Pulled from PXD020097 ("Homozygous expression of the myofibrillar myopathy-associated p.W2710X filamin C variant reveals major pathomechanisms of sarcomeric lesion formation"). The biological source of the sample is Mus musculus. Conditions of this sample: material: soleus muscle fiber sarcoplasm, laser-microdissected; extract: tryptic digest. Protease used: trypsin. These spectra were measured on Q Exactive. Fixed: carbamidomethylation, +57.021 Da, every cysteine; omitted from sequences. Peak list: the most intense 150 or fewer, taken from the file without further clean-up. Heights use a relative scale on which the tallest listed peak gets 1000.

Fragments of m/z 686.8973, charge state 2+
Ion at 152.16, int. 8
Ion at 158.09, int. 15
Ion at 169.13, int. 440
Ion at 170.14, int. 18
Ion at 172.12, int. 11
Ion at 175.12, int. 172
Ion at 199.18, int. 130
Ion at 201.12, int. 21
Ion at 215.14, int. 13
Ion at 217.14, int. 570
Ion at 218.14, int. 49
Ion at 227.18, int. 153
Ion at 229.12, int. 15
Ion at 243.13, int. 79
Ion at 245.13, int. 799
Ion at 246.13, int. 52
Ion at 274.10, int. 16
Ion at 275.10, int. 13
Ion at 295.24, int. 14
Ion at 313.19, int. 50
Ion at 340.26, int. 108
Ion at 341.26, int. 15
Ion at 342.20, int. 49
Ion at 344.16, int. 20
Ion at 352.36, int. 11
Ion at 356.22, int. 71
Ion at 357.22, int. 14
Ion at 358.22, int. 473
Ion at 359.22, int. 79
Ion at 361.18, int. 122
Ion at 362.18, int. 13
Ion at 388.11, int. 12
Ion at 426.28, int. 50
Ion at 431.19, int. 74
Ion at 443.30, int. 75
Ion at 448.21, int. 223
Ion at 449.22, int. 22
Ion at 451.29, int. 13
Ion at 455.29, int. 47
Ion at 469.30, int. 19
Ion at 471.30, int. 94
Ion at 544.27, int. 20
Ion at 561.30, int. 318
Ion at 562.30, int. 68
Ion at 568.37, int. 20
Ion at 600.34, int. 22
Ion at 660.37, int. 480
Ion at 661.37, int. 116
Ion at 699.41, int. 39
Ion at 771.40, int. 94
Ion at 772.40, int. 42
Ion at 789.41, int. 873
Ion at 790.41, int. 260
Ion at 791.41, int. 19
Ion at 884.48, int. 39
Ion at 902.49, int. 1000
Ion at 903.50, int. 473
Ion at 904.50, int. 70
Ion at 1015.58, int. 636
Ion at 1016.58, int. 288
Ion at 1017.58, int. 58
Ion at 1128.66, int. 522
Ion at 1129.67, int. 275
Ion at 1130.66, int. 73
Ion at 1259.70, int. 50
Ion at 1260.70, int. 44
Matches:
#1 LMLLLEVISGER: firm
Calculated monoisotopic mass: 1371.7796 Da | Precursor error: +0.3 ppm | Matched intensity: 93% | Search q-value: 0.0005
Marked peaks: y1 (175.12); y3 (361.18); y4 (448.21); y5 (561.30); y6 (660.37); y7 (789.41); y8 (902.49); y9 (1015.58); y10 (1128.66); y11 (1259.70); b2 (245.13); b3 (358.22); b4 (471.30); y1-17 (158.09); y3-17 (344.16); y4-17 (431.19); y5-17 (544.27); y7-18 (771.40); y8-18 (884.48); a2 (217.14); a4 (443.30); int. LL-28 (199.18); int. IS (201.12); int. LE-28 (215.14); int. LL (227.18); int. EV (229.12); int. LE (243.13); int. SGE (274.10); int. LLL (340.26); int. LEV (342.20); int. LLE (356.22); int. LLEV (455.29); int. LLLE (469.30); a2 13C (218.14); b2 13C (246.13); int. LLL 13C (341.26); int. LLE 13C (357.22); b3 13C (359.22); y3 13C (362.18); y4 13C (449.22); y5 13C (562.30); y6 13C (661.37); y7-18 13C (772.40); y7 13C (790.41); y7 13C2 (791.41); y8 13C (903.50); y8 13C2 (904.50); y9 13C (1016.58); y9 13C2 (1017.58); y10 13C (1129.67); y10 13C2 (1130.66); y11 13C (1260.70)